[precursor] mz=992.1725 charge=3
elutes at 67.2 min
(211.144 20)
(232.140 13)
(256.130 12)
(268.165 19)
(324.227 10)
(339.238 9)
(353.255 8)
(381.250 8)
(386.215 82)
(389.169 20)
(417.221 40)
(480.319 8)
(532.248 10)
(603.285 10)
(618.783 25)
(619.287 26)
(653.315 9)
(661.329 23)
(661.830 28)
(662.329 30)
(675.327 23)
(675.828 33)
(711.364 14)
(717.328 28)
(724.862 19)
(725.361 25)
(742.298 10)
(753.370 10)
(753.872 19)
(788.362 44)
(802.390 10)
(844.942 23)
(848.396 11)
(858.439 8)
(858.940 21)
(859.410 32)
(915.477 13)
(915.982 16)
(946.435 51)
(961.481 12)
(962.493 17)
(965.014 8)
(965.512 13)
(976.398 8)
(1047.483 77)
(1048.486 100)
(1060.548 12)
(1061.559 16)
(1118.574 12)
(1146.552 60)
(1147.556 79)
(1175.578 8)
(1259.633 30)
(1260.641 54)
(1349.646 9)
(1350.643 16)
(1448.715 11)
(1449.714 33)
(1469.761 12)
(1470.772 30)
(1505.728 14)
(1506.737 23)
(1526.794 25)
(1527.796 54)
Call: SSVDPQKHDNAGLVGPIIVTSAANADANGR (prob. 99%)
Precursor mass error: +1.8 ppm; Cleavages seen: 16 of 29; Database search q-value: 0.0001; Protein: Ferroxidase-like protein (FOX1, Q8LL91); Residues: 247-276; Residues the ladder does not order: S1-D4, P5-G12, P16-I17, A27-N28, G29-R30
Assignments: 1048.486 y11+ 13C; 1147.556 y12+ 13C; 1047.483 y11+; 1146.552 y12+; 946.435 y10+; 788.362 y8+; 417.221 y4+; 675.828 b13++ 13C; 859.410 y9+; 1259.633 y13+; 717.328 y7+; 619.287 b12++ 13C; 725.361 b14++ 13C; 618.783 b12++; 1526.794 y16+; 675.327 b13++; 1506.737 b15+ 13C; 389.169 b4+; 268.165 internal GPI; 724.862 b14++; 1505.728 b15+; 232.140 y2+; 256.130 b3-H2O+; 1469.761 y15+; 1448.715 b14+; 603.285 y6+; 532.248 y5+; 324.227 internal PII; 753.370 b15++; 1349.646 b13+; 858.439 b17++; 381.250 internal GPII

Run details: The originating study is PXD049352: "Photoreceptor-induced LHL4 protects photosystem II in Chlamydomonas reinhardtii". Species of origin: Chlamydomonas reinhardtii. The digest was prepared with trypsin. For these measurements the instrument was Orbitrap Exploris 480.